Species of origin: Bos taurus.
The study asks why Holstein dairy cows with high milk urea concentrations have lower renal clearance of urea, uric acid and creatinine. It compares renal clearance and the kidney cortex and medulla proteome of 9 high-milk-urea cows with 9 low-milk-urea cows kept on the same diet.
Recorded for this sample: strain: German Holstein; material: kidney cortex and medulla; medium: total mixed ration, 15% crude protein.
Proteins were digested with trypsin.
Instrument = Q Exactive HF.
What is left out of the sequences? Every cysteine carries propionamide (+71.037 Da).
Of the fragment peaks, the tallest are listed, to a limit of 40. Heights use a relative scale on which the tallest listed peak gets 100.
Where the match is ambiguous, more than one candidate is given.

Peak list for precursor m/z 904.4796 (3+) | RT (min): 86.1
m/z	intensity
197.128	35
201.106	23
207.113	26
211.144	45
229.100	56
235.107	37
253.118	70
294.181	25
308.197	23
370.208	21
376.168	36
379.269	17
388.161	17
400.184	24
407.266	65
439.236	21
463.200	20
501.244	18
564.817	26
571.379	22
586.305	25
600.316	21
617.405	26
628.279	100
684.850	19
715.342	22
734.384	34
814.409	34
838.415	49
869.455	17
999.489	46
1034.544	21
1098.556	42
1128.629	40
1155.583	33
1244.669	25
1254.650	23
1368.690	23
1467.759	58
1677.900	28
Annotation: 253.118 = y2 | 400.184 = y3 | 628.279 = y5 | 838.415 = y7 | 1034.544 = y9 | 1244.669 = y11 | 388.161 = b3 | 501.244 = b4 | 600.316 = b5 | 715.342 = b6 | 814.409 = b7 | 999.489 = b9 | 1098.556 = b10 | 1155.583 = b11 | 1254.650 = b12 | 1368.690 = b13 | 684.850 = b13(2+) | 1467.759 = b14 | 734.384 = b14(2+) | 1677.900 = b16 | 235.107 = y2-H2O | 197.128 = VP internal | 201.106 = PM-CO internal | 211.144 = PI internal | 229.100 = PM internal | 294.181 = PVP internal | 308.197 = PIP internal | 370.208 = VGVN internal | 376.168 = PMF internal | 407.266 = VPIP internal | 439.236 = PLPM internal | 463.200 = PMFS internal | 586.305 = PLPMF internal | 617.405 = PIPVPL internal
Possible sequences:
  YSHLVDVGQVGVNVPIPVPLPMFSF (0.99)
PTMs: none
Elemental formula: C129H195N29O33S
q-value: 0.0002
From protein: Methylmalonate-semialdehyde/malonate-semialdehyde dehydrogenase [acylating], mitochondrial (ALDH6A1, Q07536)
Protein positions: 462-486
Taxon: Bos taurus
Termini: one end was not made by the enzyme
Stretches of unproven order: Y1-H3, G8-Q9, P15-I16, P17-V18, P19-L20, P21-M22, S24-F25